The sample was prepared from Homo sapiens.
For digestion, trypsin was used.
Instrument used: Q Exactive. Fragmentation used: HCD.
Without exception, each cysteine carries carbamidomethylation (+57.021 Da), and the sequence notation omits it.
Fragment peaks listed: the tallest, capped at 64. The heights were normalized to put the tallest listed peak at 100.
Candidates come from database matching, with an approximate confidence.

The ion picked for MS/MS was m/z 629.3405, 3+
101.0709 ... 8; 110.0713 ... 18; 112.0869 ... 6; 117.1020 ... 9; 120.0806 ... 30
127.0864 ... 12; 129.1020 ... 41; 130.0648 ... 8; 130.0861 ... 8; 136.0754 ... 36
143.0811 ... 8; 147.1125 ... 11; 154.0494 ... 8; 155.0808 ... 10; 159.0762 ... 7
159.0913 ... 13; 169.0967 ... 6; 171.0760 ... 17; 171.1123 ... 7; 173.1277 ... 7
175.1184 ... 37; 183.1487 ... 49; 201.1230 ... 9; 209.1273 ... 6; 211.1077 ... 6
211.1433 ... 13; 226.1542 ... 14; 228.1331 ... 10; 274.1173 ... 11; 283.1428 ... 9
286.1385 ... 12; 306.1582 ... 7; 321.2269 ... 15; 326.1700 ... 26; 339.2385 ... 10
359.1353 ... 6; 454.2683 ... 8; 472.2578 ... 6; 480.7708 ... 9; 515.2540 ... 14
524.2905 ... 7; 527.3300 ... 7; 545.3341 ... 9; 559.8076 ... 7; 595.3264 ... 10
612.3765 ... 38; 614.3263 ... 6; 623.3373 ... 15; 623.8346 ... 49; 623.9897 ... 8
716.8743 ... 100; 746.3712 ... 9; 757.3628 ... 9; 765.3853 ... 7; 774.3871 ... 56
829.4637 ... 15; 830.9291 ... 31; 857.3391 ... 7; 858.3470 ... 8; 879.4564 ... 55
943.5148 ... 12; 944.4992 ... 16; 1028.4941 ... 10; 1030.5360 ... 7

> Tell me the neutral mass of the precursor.
1885.000 Da, the result of (m/z minus 1.00728) times 3.

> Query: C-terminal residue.
Arginine, symbol R.

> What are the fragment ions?
Q immonium (101.0709); R-NH3 immonium (112.0869); F immonium (120.0806); int(AA) (143.0811); int(AS) (159.0762); W immonium (159.0913); int(PA) (169.0967); int(AV) (171.1123); y1 (175.1184); int(PI-CO) (183.1487); b2-NH3 (209.1273); int(PI) (211.1433); b2 (226.1542); int(VQ) (228.1331); b3-H2O (321.2269); int(PID) (326.1700); b3 (339.2385); int(DWG) (359.1353); b4 (454.2683); y8-NH3++ (472.2578); y8++ (480.7708); y9++ (524.2905); y10++ (559.8076); y11++ (595.3264); precursor-H2O+++ (623.3373); y12++ (623.8346); y13++ (716.8743); y14-H2O++ (765.3853); y14++ (774.3871); y15++ (830.9291); y16++ (879.4564); y8-NH3 (943.5148); y9-NH3 (1030.5360)

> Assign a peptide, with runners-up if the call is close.
KPIDWGAASPAVQSFRR, 0.99

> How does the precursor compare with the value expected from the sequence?
We calculate m/z 629.3392, so the error is +2.0 ppm.

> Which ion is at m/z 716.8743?
The peak at m/z 716.8743 is assigned to y13++, which represents the last 13 residues (WGAASPAVQSFRR), charge 2+.

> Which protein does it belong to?
Gamma-crystallin S (CRYGS, P22914), residues 159 to 175.

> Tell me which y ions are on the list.
y1, y8, y9, y10, y11, y12, y13, y14, y15 and y16.